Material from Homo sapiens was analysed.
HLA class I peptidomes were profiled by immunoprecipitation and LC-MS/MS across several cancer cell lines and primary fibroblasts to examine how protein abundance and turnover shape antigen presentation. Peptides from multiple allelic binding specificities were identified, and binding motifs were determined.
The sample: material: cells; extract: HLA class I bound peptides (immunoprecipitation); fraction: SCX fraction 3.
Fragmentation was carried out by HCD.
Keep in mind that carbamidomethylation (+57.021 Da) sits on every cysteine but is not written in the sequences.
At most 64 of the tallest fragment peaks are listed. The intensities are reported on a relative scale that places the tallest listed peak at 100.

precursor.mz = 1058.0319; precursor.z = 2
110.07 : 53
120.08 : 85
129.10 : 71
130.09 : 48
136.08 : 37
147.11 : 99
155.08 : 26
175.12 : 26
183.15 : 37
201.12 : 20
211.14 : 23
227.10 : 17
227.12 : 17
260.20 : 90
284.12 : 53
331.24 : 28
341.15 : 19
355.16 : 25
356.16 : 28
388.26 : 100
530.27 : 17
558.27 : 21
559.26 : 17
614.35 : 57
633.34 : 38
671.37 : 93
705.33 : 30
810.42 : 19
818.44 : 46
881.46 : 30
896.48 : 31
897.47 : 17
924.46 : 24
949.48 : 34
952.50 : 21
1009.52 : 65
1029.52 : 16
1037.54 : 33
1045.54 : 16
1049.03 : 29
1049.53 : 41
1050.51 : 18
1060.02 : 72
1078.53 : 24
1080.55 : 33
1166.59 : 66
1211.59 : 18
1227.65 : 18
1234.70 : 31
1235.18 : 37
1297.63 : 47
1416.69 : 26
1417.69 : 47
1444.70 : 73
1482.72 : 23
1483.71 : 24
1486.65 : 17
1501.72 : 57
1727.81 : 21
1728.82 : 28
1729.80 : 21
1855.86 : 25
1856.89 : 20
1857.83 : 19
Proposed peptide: SREFIGSFLEMFGPEGALK
Conf.: 0.99
Modifications: none; Monoisotopic mass: 2114.0507 Da; Mass error: -0.7 ppm; From protein: Choline-phosphate cytidylyltransferase A (PCYT1A, P49585); Position in protein: 282-300; Organism: Homo sapiens; Stretches of unproven order: S1-I5, G6-F8, P14-E15
What each peak is:
y4 388.26
y1 147.11
y7 671.37
y2 260.20
imm F 120.08
b12 1444.70
y1-H2O 129.10
b10 1166.59
y6 614.35
b13 1501.72
GPE internal 284.12
y1-NH3 130.09
b11 1297.63
y8 818.44
precursor-NH3++ 1049.53
b5 633.34
y9 949.48
b9 1037.54
precursor-H2O++ 1049.03
b15 isotope 1728.82
b3-NH3 356.16
y3 331.24
GP internal 155.08
PEGA internal 355.16
b17 1855.86
b13-H2O 1483.71
b8 924.46
y10 1078.53
b15 1727.81
GPEG internal 341.15
b2-NH3 227.12
PE internal 227.10